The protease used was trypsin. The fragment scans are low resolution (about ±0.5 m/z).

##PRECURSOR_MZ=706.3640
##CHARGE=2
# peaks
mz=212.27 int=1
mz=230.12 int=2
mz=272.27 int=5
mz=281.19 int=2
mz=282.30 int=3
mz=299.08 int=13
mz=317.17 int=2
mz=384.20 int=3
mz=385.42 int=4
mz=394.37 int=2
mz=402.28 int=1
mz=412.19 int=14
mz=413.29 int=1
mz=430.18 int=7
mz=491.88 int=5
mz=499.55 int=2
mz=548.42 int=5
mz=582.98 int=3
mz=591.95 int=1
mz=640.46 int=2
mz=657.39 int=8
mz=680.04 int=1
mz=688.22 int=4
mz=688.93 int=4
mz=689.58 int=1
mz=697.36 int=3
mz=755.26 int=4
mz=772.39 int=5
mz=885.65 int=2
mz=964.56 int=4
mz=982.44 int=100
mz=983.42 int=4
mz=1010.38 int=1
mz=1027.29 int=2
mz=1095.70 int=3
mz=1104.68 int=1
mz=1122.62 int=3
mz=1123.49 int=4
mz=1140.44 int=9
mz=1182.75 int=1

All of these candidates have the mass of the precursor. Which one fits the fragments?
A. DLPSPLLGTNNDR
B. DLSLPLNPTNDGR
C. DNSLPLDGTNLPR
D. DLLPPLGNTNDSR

DNSLPLDGTNLPR (C). Counting the matched b and y ions gives 3 for A, 4 for B, 19 for C and 1 for D.

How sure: almost certain
Annotation:
- 230.12: b2
- 272.27: y2
- 299.08: b3-H2O
- 317.17: b3
- 385.42: y3
- 412.19: b4-H2O
- 430.18: b4
- 491.88: y9(2+)
- 548.42: y10(2+)
- 657.39: y6
- 697.36: precursor-H2O(2+)
- 755.26: b7
- 772.39: y7
- 964.56: y9-H2O
- 982.44: y9
- 983.42: y9 M+1
- 1095.70: y10
- 1122.62: b11-H2O
- 1123.49: b11-NH3
- 1140.44: b11